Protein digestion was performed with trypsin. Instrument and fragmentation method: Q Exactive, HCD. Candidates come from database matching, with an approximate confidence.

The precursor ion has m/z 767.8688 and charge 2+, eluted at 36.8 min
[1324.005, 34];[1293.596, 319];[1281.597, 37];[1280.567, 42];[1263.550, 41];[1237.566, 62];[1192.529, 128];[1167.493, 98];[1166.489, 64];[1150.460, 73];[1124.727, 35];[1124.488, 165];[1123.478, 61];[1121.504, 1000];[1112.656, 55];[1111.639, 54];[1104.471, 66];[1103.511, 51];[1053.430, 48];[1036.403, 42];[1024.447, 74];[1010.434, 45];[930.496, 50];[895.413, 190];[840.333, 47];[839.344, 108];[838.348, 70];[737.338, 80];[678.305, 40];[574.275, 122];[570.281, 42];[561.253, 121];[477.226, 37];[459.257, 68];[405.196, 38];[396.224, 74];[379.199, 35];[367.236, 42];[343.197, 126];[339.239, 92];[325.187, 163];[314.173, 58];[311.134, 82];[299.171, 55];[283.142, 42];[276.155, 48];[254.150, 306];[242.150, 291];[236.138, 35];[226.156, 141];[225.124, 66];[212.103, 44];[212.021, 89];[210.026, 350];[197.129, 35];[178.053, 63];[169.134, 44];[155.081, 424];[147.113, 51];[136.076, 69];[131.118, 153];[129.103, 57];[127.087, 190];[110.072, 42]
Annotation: Imm-Y = 136.076, PN internal = 212.103, b2-NH3 = 225.124, b2 = 242.150, b3-H2O = 325.187, b3 = 343.197, b4-H2O = 396.224, y4 = 477.226, y10²⁺ = 561.253, y5 = 574.275, y6 = 737.338, y8 = 895.413, y9 = 1024.447, y10-H2O = 1103.511, y10-NH3 = 1104.471, y10 = 1121.504, y11 = 1192.529, y12 = 1293.596
Best hit: LQTAPEGTYPNGMR, probability 0.99
Error: -1.0 ppm
Share of listed intensity explained: 44%
Cleavages seen: 8 of 13
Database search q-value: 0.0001
Observed mass: 1533.723 Da